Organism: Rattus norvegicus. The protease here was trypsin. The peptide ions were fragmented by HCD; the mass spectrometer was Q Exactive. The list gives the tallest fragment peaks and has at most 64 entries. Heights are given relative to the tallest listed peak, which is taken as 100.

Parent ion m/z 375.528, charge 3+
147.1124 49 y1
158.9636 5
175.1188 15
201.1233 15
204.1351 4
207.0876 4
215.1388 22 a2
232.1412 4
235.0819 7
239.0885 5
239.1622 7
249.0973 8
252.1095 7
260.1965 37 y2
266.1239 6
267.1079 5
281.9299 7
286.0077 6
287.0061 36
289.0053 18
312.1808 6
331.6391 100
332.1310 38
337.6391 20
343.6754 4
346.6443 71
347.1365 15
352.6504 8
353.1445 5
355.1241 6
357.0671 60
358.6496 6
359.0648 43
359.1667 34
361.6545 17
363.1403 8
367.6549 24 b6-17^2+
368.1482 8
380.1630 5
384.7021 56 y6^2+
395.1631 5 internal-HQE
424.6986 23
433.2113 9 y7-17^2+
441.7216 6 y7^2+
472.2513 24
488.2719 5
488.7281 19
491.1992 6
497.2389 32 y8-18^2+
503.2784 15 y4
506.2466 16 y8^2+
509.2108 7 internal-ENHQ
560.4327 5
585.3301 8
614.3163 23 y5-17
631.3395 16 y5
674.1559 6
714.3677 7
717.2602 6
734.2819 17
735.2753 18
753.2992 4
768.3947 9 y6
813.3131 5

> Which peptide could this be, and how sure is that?
LENHQENLK (firm, 99%)

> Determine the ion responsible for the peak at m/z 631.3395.
What appears at m/z 631.3395 is y5, namely the last 5 residues (QENLK), charge 1+.

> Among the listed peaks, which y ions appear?
y1, y2, y4, y5, y6, y7 and y8.

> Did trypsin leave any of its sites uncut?
The peptide contains none.